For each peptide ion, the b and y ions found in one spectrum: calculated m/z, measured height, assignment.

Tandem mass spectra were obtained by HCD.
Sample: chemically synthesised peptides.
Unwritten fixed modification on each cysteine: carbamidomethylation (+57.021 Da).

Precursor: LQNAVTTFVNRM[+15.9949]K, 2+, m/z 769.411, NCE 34
```text
• 147.113 ... 12% y1
• 242.150 ... 100% b2
• 294.148 ... 3% y2
• 356.193 ... 59% b3
• 427.230 ... 55% b4
• 450.249 ... 7% y3
• 506.766 ... 6% y8^2
• 526.298 ... 10% b5
• 556.300 ... 5% y9^2
• 564.292 ... 18% y4
• 591.819 ... 6% y10^2
• 648.840 ... 15% y11^2
• 663.361 ... 23% y5
• 712.869 ... 6% y12^2
• 728.394 ... 2% b7
• 810.429 ... 18% y6
• 911.477 ... 36% y7
• 1012.524 ... 99% y8
• 1111.593 ... 44% y9
• 1182.630 ... 18% y10
• 1296.673 ... 36% y11
```

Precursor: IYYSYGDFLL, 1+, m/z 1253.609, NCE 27
```text
• 277.155 ... 100% b2
• 392.254 ... 12% y3
• 440.218 ... 62% b3
• 527.250 ... 70% b4
• 690.313 ... 17% b5
• 727.366 ... 34% y6
• 814.398 ... 20% y7
• 862.362 ... 69% b7
• 977.461 ... 20% y8
• 1009.430 ... 80% b8
• 1122.514 ... 45% b9
```

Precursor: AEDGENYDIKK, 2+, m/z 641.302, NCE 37
```text
• 147.113 ... 45% y1
• 201.087 ... 100% b2
• 275.208 ... 74% y2
• 316.114 ... 19% b3
• 388.292 ... 49% y3
• 390.716 ... 4% y6^2
• 483.748 ... 9% y8^2
• 503.319 ... 32% y4
• 541.262 ... 9% y9^2
• 666.382 ... 28% y5
• 780.425 ... 38% y6
• 894.311 ... 4% b8
• 909.468 ... 11% y7
• 966.489 ... 40% y8
• 1081.516 ... 66% y9
• 1210.559 ... 4% y10
```

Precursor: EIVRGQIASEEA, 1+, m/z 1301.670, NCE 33
```text
• 243.134 ... 35% b2
• 342.202 ... 17% b3
• 498.303 ... 96% b4
• 555.325 ... 39% b5
• 619.293 ... 17% y6
• 683.383 ... 32% b6
• 796.468 ... 16% b7
• 954.537 ... 18% b9
• 960.474 ... 17% y9
• 1083.579 ... 86% b10
• 1172.627 ... 50% y11
• 1212.622 ... 100% b11
```

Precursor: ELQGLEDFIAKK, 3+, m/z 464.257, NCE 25
```text
• 147.113 ... 6% y1
• 243.134 ... 4% b2
• 275.208 ... 2% y2
• 303.702 ... 3% y5^2
• 346.245 ... 5% y3
• 361.216 ... 4% y6^2
• 425.737 ... 15% y7^2
• 459.329 ... 4% y4
• 482.279 ... 7% y8^2
• 510.790 ... 100% y9^2
• 541.298 ... 1% b5
• 574.819 ... 23% y10^2
• 606.397 ... 4% y5
• 631.361 ... 3% y11^2
• 721.424 ... 5% y6
• 850.467 ... 5% y7
```

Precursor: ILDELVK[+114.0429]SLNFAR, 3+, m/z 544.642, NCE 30
```text
• 175.119 ... 12% y1
• 227.175 ... 35% b2
• 246.156 ... 11% y2
• 342.202 ... 11% b3
• 393.224 ... 18% y3
• 471.245 ... 20% b4
• 475.264 ... 36% y7^2
• 507.267 ... 57% y4
• 524.799 ... 30% y8^2
• 581.341 ... 26% y9^2
• 584.329 ... 10% b5
• 620.352 ... 29% y5
• 645.862 ... 5% y10^2
• 683.397 ... 6% b6
• 703.375 ... 31% y11^2
• 707.383 ... 100% y6
• 759.917 ... 26% y12^2
• 949.521 ... 76% y7
• 1048.590 ... 25% y8
• 1161.674 ... 3% y9
```

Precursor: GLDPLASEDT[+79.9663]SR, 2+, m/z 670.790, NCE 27
```text
• 171.113 ... 13% b2
• 175.119 ... 9% y1
• 262.151 ... 7% y2
• 286.140 ... 13% b3
• 383.193 ... 9% b4
• 496.277 ... 5% b5
• 528.224 ... 100% y9^2
• 567.314 ... 31% b6
• 585.737 ... 22% y10^2
• 774.267 ... 37% y6
• 845.304 ... 47% y7
• 958.388 ... 17% y8
• 1055.441 ... 35% y9
• 1170.467 ... 8% y10
```

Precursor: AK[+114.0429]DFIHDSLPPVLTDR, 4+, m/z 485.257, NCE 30
```text
• 175.119 ... 17% y1
• 252.642 ... 4% y4^2
• 290.146 ... 5% y2
• 343.498 ... 1% b8^3
• 350.703 ... 3% y6^2
• 391.194 ... 42% y3
• 399.229 ... 6% y7^2
• 413.714 ... 1% b6^2
• 471.227 ... 4% b7^2
• 504.278 ... 91% y4
• 514.743 ... 28% b8^2
• 571.285 ... 100% b9^2
• 576.278 ... 2% b4
• 603.346 ... 23% y5
• 619.812 ... 22% b10^2
• 668.338 ... 4% b11^2
• 700.399 ... 23% y6
• 717.872 ... 3% b12^2
• 1028.480 ... 6% b8
• 1141.564 ... 7% b9
```

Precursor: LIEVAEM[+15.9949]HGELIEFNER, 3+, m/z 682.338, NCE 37
```text
• 175.119 ... 25% y1
• 227.175 ... 44% b2
• 304.162 ... 2% y2
• 356.218 ... 15% b3
• 418.204 ... 10% y3
• 565.273 ... 36% y4
• 622.307 ... 44% y10^2
• 694.315 ... 49% y5
• 695.825 ... 3% y11^2
• 795.865 ... 9% y13^2
• 807.400 ... 32% y6
• 845.399 ... 4% y14^2
• 909.920 ... 3% y15^2
• 920.484 ... 37% y7
• 1049.526 ... 25% y8
• 1106.548 ... 100% y9
• 1125.525 ... 2% b10
• 1243.607 ... 43% y10
```

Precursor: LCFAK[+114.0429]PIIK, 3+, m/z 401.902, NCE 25
```text
• 147.113 ... 28% y1
• 235.670 ... 21% y4^2
• 260.197 ... 37% y2
• 274.122 ... 45% b2
• 356.739 ... 7% y5^2
• 367.686 ... 7% b5^2
• 373.281 ... 5% y3
• 392.258 ... 9% y6^2
• 421.190 ... 18% b3
• 465.792 ... 18% y7^2
• 470.334 ... 100% y4
• 492.228 ... 20% b4
• 545.807 ... 21% y8^2
• 712.472 ... 13% y5
• 783.509 ... 14% y6
• 944.502 ... 3% b7
```

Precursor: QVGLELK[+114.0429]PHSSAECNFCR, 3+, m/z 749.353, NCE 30
```text
• 175.119 ... 10% y1
• 228.134 ... 19% b2
• 285.156 ... 10% b3
• 335.150 ... 6% y2
• 482.218 ... 5% y3
• 596.261 ... 9% y4
• 634.251 ... 39% y10^2
• 682.777 ... 88% y11^2
• 756.292 ... 19% y5
• 803.846 ... 52% y12^2
• 860.388 ... 48% y13^2
• 885.334 ... 12% y6
• 924.909 ... 52% y14^2
• 956.371 ... 15% y7
• 981.451 ... 12% y15^2
• 1009.962 ... 100% y16^2
• 1043.403 ... 33% y8
• 1059.496 ... 5% y17^2
• 1130.435 ... 53% y9
• 1267.494 ... 14% y10
• 1364.547 ... 94% y11
```

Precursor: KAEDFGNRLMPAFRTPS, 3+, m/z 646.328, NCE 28
```text
• 106.050 ... 7% y1
• 200.139 ... 7% b2
• 203.103 ... 7% y2
• 388.208 ... 7% y7^2
• 444.209 ... 13% b4
• 581.787 ... 20% b10^2
• 673.854 ... 13% y12^2
• 747.388 ... 53% y13^2
• 775.410 ... 27% y7
• 804.901 ... 27% y14^2
• 869.422 ... 73% y15^2
• 904.941 ... 100% y16^2
```